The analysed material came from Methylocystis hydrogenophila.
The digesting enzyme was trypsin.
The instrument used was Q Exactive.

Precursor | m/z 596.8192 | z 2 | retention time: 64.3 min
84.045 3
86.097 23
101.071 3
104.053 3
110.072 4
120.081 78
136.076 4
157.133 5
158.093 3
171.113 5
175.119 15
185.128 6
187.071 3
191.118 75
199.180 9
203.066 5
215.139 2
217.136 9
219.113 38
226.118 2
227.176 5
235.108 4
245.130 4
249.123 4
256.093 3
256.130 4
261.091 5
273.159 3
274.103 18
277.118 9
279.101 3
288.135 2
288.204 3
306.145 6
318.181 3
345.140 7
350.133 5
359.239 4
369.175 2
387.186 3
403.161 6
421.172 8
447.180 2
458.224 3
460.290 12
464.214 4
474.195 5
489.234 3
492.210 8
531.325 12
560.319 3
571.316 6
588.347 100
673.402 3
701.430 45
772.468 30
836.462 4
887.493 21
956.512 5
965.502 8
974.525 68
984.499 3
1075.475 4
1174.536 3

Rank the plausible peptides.
AFSDALGATALR [99%]

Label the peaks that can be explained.
175.119: y1, 288.204: y2, 359.239: y3, 460.290: y4, 531.325: y5, 588.347: y6, 701.430: y7, 772.468: y8, 887.493: y9, 974.525: y10, 219.113: b2, 306.145: b3, 421.172: b4, 492.210: b5, 158.093: y1-NH3, 571.316: y6-NH3, 956.512: y10-H2O, 288.135: b3-H2O, 403.161: b4-H2O, 474.195: b5-H2O, 191.118: a2, 464.214: a5, 157.133: internal AL-CO, 171.113: internal LG, 185.128: internal AL, 187.071: internal DA, 203.066: internal SD, 235.108: internal FS, 256.093: internal SDA-H2O, 274.103: internal SDA, 350.133: internal FSD, 387.186: internal SDAL, 86.097: immonium L/I, 120.081: immonium F
Probable co-eluting peptide: ILEYLAVQSR (2+), giving 227.176: b2, 560.319: y5, 673.402: y6, 836.462: y7, 965.502: y8